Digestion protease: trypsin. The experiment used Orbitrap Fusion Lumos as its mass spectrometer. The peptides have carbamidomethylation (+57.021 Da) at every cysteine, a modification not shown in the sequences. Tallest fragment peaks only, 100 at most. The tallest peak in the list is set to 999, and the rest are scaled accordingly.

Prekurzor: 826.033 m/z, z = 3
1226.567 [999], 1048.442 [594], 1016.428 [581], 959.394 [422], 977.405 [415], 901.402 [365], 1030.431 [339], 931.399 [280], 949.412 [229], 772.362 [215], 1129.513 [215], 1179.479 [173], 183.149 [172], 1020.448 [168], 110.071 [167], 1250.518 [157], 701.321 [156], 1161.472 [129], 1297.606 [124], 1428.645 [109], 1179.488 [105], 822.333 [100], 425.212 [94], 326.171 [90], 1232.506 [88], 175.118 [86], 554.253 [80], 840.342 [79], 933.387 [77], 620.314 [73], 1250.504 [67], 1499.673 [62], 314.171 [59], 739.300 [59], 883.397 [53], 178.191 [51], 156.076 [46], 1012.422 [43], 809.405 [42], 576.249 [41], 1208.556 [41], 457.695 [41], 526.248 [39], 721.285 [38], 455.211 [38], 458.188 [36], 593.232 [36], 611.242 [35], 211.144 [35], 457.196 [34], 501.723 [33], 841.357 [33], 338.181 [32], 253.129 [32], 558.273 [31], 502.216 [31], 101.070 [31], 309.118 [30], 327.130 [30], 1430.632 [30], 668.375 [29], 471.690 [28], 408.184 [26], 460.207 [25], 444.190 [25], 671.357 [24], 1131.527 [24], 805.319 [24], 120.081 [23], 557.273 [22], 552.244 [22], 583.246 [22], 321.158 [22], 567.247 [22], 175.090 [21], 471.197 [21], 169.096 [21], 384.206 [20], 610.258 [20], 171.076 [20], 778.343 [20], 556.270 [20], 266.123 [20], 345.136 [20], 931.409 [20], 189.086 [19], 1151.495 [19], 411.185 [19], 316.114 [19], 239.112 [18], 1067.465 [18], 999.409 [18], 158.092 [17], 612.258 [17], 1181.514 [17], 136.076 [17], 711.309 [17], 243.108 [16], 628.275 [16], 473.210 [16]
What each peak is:
* 175.118 = y1+ +R
* 338.181 = y2+ +Y
* 425.212 = y3+ +S
* 554.253 = y4+ +E
* 701.321 = y5+ +F
* 772.362 = y6+ +A
* 901.402 = y7+ +E
* 1016.428 = y8+ +D
* 1129.513 = y9+ +I
* 1226.567 = y10+ +P
* 1297.606 = y11+ +A
* 1428.645 = y12+ +M
* 1499.673 = y13+ +A
* 345.136 = b3+ +ESQ
* 611.242 = b5+ +EH
* 739.300 = b6+ +Q
* 840.342 = b7+ +T
* 977.405 = b8+ +H
* 1048.442 = b9+ +A
* 1179.488 = b10+ +M
* 1250.518 = b11+ +A
* 1151.495 = b20++
* 158.092 = y1-NH3+
* 321.158 = y2-NH3+
* 408.184 = y3-NH3+
* 883.397 = y7-H2O+
* 999.409 = y8-NH3+
* 1208.556 = y10-H2O+
* 327.130 = b3-H2O+
* 593.232 = b5-H2O+
* 721.285 = b6-H2O+
* 822.333 = b7-H2O+
* 959.394 = b8-H2O+
* 1030.431 = b9-H2O+
* 1161.472 = b10-H2O+
* 1232.506 = b11-H2O+
* 189.086 = a2+
* 583.246 = a5+
* 711.309 = a6+
* 949.412 = a8+
* 1020.448 = a9+
* 169.096 = int. AP
* 183.149 = int. PI-CO
* 211.144 = int. PI
* 239.112 = int. TH
* 266.123 = int. HQ
* 316.114 = int. DEA
* 326.171 = int. PID
* 455.211 = int. PIDE
* 526.248 = int. PIDEA
* 101.070 = Q immonium
* 110.071 = H immonium
* 120.081 = F immonium
* 136.076 = Y immonium
Matches:
  ESQEHQTHAMAPIDEAFESYR	0.99
Order not fixed by the main ion series: E1-Q3, E4-H5